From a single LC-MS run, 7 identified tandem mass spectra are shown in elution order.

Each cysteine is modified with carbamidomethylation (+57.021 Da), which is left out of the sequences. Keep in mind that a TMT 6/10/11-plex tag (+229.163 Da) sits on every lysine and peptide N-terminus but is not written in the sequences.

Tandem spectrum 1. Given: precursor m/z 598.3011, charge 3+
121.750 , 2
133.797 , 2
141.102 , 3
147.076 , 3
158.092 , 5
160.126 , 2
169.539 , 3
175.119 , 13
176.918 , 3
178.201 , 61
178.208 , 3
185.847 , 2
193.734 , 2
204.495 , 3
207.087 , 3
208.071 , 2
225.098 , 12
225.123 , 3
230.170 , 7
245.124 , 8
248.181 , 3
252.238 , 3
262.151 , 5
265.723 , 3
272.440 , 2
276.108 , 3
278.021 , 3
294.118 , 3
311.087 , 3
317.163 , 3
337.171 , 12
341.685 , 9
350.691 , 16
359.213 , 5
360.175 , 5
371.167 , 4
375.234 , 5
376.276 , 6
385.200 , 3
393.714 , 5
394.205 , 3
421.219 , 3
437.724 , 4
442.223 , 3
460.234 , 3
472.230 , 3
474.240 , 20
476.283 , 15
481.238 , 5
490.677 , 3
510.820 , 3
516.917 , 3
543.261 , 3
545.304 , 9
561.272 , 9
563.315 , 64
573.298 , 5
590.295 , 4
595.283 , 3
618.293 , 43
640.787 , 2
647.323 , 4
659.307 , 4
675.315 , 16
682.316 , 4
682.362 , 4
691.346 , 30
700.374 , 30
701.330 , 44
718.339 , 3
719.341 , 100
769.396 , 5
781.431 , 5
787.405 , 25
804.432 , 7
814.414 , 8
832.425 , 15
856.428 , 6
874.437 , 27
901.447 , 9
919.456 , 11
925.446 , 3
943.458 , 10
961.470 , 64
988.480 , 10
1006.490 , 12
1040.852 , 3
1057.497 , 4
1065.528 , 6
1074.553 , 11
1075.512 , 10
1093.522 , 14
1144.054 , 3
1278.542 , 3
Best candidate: EDSGTISSSHSTLSR
Est. probability: 99%
Competing matches: none
Modified residues: only the fixed ones; Chemical formula: C69[13C]4H122N21[15N]O30; Error: +0.7 ppm; Explained intensity: 77%; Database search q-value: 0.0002
Peak assignments: y1-NH3 = 158.092; y1 = 175.119; int SH-H2O = 207.087; int SH = 225.098; whole tag = 230.170; y2-NH3 = 245.124; y2 = 262.151; y6-H2O++ = 341.685; y6++ = 350.691; b1 = 359.213; y3 = 375.234; y7-H2O++ = 385.200; y7++ = 394.205; y8++ = 437.724; y9-H2O++ = 472.230; b2 = 474.240; y4 = 476.283; y9++ = 481.238; b3-H2O = 543.261; y5-H2O = 545.304; b3 = 561.272; y5 = 563.315; a4 = 590.295; b4 = 618.293; b11++ = 659.307; y6-H2O = 682.362; a5 = 691.346; y6 = 700.374; b5-H2O = 701.330; b5 = 719.341; y7-H2O = 769.396; y7 = 787.405; a6 = 804.432; b6-H2O = 814.414; b6 = 832.425; y8-H2O = 856.428; y8 = 874.437; b7-H2O = 901.447; b7 = 919.456; y9-H2O = 943.458; y9 = 961.470; b8-H2O = 988.480; b8 = 1006.490; a9 = 1065.528; y10 = 1074.553; b9-H2O = 1075.512; b9 = 1093.522

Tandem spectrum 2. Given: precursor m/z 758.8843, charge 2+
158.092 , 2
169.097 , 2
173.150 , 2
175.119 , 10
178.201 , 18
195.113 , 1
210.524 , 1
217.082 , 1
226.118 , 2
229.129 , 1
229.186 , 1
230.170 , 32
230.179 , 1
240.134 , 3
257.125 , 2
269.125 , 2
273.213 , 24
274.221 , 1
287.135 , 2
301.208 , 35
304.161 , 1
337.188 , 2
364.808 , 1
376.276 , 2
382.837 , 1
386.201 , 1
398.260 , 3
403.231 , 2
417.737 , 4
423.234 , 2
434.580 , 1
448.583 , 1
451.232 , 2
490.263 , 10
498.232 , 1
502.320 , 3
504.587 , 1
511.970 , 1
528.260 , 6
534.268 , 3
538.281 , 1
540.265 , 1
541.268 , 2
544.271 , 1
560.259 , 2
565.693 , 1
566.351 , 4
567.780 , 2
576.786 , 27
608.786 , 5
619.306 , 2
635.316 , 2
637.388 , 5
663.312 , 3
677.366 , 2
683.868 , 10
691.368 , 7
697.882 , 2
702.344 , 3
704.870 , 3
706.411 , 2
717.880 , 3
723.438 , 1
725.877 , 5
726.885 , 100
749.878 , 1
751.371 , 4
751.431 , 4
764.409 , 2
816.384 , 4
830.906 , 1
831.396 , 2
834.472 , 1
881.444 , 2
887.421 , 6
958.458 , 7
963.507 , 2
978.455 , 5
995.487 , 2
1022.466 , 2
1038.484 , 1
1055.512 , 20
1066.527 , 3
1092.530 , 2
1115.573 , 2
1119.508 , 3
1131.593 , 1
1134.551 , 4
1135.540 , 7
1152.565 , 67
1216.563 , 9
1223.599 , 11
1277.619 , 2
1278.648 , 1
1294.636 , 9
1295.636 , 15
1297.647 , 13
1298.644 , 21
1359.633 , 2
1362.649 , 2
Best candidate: APPAANM[+15.9949]ESVER
Est. probability: 99%
Competing matches: none
Modified residues: oxidation on M7; Chemical formula: C60[13C]4H106N17[15N]O22S; Error: -0.9 ppm; Explained intensity: 66%; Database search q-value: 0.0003
Peak assignments: y1-NH3 = 158.092; y1 = 175.119; whole tag = 230.170; int PAA = 240.134; int AAN = 257.125; a1 = 273.213; y2-NH3 = 287.135; b1 = 301.208; y2 = 304.161; int PPAA = 337.188; y3-NH3 = 386.201; b2 = 398.260; y3 = 403.231; int PPAAN = 451.232; y4 = 490.263; y10-CH4SO++ = 528.260; y10++ = 560.259; b4 = 566.351; y11-CH4SO++ = 576.786; y11++ = 608.786; y5 = 619.306; b5 = 637.388; y6-CH4SO = 702.344; a6 = 723.438; precursor-CH4SO++ = 726.885; precursor-H2O++ = 749.878; b6 = 751.431; y7-CH4SO = 816.384; b7-CH4SO = 834.472; b7-NH3 = 881.444; y8-CH4SO = 887.421; y9-CH4SO = 958.458; b8-CH4SO = 963.507; y9 = 1022.466; y10-CH4SO = 1055.512; y10 = 1119.508; y11-CH4SO = 1152.565; y11 = 1216.563; b11-CH4SO = 1278.648

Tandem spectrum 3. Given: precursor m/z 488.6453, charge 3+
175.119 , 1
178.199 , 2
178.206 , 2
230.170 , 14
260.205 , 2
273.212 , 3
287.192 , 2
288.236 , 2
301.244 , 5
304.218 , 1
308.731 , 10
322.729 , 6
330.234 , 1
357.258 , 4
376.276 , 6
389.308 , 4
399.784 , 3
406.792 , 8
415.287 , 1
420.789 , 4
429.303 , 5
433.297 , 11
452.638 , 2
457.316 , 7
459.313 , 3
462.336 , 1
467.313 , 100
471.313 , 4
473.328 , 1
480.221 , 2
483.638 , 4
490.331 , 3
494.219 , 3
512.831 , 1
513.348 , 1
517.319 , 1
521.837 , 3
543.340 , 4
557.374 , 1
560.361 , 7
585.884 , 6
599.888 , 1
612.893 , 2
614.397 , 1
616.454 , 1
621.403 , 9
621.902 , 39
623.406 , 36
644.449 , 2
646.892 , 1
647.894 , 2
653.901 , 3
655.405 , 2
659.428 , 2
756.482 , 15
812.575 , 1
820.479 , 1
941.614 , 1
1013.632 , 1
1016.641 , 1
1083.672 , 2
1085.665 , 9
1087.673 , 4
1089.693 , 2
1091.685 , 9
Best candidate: GKPVTM[+15.9949]K
Est. probability: 90%
Competing matches: none
Modified residues: oxidation on M6; Chemical formula: C57[13C]12H121N12[15N]3O16S; Error: -0.6 ppm; Explained intensity: 42%; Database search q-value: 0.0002
Peak assignments: whole tag = 230.170; b1 = 287.192; b2++ = 322.729; y1 = 376.276; b4++ = 420.789; y2-CH4SO = 459.313; precursor-CH4SO+++ = 467.313; b5++ = 471.313; y3-CH4SO = 560.361; a2 = 616.454; b2 = 644.449; y4-CH4SO = 659.428; y5-CH4SO = 756.482; y5 = 820.479; b5 = 941.614

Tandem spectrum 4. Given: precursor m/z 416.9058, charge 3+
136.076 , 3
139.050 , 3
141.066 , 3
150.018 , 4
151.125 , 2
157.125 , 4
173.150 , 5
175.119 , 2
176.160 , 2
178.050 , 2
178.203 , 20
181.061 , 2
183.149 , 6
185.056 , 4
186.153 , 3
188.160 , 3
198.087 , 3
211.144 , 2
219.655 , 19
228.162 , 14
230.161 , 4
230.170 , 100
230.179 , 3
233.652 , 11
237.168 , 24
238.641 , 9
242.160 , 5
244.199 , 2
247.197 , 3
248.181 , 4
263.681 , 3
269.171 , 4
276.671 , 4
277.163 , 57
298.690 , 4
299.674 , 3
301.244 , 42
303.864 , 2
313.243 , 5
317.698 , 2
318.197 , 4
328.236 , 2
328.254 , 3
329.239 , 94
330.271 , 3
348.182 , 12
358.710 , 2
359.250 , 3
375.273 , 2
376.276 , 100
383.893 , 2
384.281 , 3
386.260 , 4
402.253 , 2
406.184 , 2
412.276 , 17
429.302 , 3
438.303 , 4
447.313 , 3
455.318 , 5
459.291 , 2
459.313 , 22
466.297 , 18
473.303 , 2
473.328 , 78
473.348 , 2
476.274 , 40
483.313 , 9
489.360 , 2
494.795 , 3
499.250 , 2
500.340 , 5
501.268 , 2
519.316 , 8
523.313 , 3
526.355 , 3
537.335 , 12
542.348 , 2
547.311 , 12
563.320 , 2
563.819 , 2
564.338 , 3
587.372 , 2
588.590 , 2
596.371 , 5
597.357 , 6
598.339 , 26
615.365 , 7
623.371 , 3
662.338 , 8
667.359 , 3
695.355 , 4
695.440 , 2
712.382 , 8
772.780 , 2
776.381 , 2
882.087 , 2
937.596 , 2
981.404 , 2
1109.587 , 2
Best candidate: VM[+15.9949]ADNPK
Est. probability: 99%
Competing matches: none
Modified residues: oxidation on M2; Chemical formula: C48[13C]8H95N11[15N]2O16S; Error: +0.5 ppm; Explained intensity: 59%; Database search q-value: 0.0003
Peak assignments: whole tag = 230.170; y2++ = 237.168; a1 = 301.244; b1 = 329.239; y1-NH3 = 359.250; y1 = 376.276; b2-CH4SO = 412.276; y2-H2O = 455.318; y2 = 473.328; b2 = 476.274; b3-CH4SO = 483.313; a3 = 519.316; b3 = 547.311; y3 = 587.372; b4-CH4SO = 598.339; b4 = 662.338; b5-CH4SO = 712.382; b5 = 776.381

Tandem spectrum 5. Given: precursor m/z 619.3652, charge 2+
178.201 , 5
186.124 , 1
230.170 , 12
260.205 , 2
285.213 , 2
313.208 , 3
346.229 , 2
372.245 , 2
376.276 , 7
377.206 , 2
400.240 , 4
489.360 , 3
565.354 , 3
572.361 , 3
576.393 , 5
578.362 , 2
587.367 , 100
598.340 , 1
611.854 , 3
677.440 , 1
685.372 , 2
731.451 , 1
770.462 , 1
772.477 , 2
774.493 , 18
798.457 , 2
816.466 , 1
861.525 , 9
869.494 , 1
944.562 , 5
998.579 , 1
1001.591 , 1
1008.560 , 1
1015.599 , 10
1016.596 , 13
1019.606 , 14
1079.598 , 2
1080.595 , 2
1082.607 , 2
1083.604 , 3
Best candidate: M[+15.9949]SPTSLK
Est. probability: 99%
Competing matches: none
Modified residues: oxidation on M1; Chemical formula: C48[13C]8H98N10[15N]2O16S; Error: +0.4 ppm; Explained intensity: 65%; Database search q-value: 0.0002
Peak assignments: whole tag = 230.170; y1 = 376.276; b1 = 377.206; b2-CH4SO = 400.240; y2 = 489.360; y3 = 576.393; precursor-CH4SO++ = 587.367; b4-CH4SO = 598.340; y4 = 677.440; b5-CH4SO = 685.372; y5 = 774.493; b6-CH4SO = 798.457; y6 = 861.525

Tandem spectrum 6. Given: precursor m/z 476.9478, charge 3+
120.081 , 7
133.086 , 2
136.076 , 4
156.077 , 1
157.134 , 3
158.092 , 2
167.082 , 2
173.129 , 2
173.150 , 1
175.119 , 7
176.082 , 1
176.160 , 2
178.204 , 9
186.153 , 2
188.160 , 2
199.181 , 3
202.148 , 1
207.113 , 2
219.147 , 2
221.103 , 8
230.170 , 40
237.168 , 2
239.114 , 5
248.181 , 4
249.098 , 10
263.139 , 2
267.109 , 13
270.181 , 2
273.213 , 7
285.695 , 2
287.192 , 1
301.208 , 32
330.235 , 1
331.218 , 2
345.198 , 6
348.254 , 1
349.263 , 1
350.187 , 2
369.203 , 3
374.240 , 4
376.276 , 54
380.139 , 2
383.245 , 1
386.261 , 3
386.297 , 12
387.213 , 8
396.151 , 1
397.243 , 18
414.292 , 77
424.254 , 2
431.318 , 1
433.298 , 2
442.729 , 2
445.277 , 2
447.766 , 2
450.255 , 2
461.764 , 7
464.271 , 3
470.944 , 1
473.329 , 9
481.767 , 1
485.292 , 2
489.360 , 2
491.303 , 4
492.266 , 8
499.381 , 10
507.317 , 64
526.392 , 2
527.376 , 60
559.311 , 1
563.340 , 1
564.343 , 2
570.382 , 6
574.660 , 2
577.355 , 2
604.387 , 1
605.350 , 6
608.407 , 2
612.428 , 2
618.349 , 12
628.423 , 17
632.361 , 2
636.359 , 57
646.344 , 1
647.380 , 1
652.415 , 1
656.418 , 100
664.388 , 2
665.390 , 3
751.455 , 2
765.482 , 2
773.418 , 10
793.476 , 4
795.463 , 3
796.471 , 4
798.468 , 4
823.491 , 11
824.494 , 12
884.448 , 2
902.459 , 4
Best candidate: ALIEHEMK
Est. probability: 99%
Competing matches: none
Modified residues: only the fixed ones; Chemical formula: C58[13C]8H111N13[15N]2O17S; Error: +0.2 ppm; Explained intensity: 74%; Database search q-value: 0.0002
Peak assignments: whole tag = 230.170; int EH-CO = 239.114; int EH-H2O = 249.098; int EH = 267.109; a1 = 273.213; b1 = 301.208; y1 = 376.276; a2 = 386.297; y4++ = 387.213; int EHE = 396.151; b5++ = 397.243; b2 = 414.292; y5-H2O++ = 442.729; b6++ = 461.764; precursor-H2O+++ = 470.944; a3 = 499.381; y2 = 507.317; b3 = 527.376; y3-H2O = 618.349; a4 = 628.423; y3 = 636.359; b4 = 656.418; a5 = 765.482; y4 = 773.418; b5 = 793.476; y5-H2O = 884.448; y5 = 902.459

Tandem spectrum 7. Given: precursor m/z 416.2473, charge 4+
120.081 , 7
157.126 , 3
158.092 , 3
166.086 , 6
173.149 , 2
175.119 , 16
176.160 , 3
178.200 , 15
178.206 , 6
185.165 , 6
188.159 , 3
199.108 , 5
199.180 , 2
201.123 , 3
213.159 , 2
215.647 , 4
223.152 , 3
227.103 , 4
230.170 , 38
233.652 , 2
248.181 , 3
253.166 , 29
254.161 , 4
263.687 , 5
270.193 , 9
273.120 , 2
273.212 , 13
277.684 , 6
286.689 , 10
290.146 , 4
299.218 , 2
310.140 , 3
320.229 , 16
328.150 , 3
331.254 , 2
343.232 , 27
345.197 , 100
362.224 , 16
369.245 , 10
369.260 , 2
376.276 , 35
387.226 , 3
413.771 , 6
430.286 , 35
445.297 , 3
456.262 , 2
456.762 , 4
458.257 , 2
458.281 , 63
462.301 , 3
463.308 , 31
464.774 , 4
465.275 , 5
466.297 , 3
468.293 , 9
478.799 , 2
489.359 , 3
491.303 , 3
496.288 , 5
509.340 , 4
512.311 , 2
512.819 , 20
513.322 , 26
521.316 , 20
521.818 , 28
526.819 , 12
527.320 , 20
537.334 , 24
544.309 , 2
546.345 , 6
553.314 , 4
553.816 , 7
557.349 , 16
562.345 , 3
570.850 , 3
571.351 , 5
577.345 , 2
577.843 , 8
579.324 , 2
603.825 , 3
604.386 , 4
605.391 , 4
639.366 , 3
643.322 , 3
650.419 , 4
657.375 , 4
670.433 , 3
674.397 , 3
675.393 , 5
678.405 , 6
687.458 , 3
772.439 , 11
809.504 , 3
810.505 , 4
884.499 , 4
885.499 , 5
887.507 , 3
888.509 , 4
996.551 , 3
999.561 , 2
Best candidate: DIVLRPEM[+15.9949]SK
Est. probability: 99%
Competing matches: none
Modified residues: oxidation on M8; Chemical formula: C67[13C]8H130N16[15N]2O21S; Error: +0.8 ppm; Explained intensity: 44%; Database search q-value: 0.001
Peak assignments: y2-H2O++ = 223.152; whole tag = 230.170; b1 = 345.197; int VLR = 369.260; y1 = 376.276; b5++ = 413.771; a2 = 430.286; y2-H2O = 445.297; b2 = 458.281; b6++ = 462.301; y2 = 463.308; int LRPE = 496.288; y7-CH4SO++ = 521.316; b7++ = 526.819; y7-H2O++ = 544.309; y3-CH4SO = 546.345; y7++ = 553.314; b3 = 557.349; b4 = 670.433; y5-CH4SO = 772.439; b5-NH3 = 809.504

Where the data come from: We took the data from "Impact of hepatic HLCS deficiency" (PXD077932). The material is from Mus musculus. Conditions of this sample: run type: fraction series; material: liver; genotype: Hlcs floxed; time: 24 h fasted; tmt mix: eGFP-injected control and iCre-injected Hlcs liver knockout; fraction: 4. Peptides were generated by digestion with trypsin. The peptide ions were fragmented by HCD; the mass spectrometer was Orbitrap Fusion Lumos.